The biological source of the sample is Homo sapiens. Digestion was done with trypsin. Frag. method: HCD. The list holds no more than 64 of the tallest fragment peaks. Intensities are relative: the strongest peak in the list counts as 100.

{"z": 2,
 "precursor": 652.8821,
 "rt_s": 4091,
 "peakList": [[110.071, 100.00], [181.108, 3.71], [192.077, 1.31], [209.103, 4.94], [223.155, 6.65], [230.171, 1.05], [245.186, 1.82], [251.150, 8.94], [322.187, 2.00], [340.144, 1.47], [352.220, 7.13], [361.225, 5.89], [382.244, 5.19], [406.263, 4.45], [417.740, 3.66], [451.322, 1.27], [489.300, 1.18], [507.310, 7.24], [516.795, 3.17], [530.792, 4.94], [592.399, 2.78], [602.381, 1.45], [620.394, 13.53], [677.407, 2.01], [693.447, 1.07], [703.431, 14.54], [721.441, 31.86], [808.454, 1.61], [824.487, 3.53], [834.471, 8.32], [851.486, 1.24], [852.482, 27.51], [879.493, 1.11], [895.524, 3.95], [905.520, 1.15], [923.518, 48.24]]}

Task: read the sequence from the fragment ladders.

At charge 2+, a precursor m/z of 652.8821 gives a neutral mass of 1303.750 Da.

b ions, from the N-terminus, starting at a proton (1.007):
b1 406.263: +405.256 = T with the terminal +304.21
b2 507.310: +101.047 = T
b3 620.394: +113.084 = L/I
b4 721.441: +101.047 = T
b5 852.482: +131.041 = M
b6 923.518: +71.036 = A
Step from the last b ion to MH+ less water: 363.23 = a stretch that the mass alone does not identify

What the steps support is (+304.21)-TTLTMA{363.23}; they leave the rest open. L = Leu or Ile.

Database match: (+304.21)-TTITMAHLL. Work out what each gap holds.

The gap of 363.23 is HLL, calculated 363.227.
The peptide's calculated mass is 1303.749 Da.

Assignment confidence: 99%
Fragment ions: imm(H) at 110.071; internal AH-28 at 181.108; internal AH at 209.103; internal HL-28 at 223.155; y2 at 245.186; internal HL at 251.150; internal AHL at 322.187; internal MAH at 340.144; y3 at 382.244; b1 at 406.263; b2-18 at 489.300; b2 at 507.310; b7(2+) at 530.792; a3 at 592.399; b3-18 at 602.381; b3 at 620.394; a4 at 693.447; b4-18 at 703.431; b4 at 721.441; a5 at 824.487; b5-18 at 834.471; b5 at 852.482; a6 at 895.524; b6 at 923.518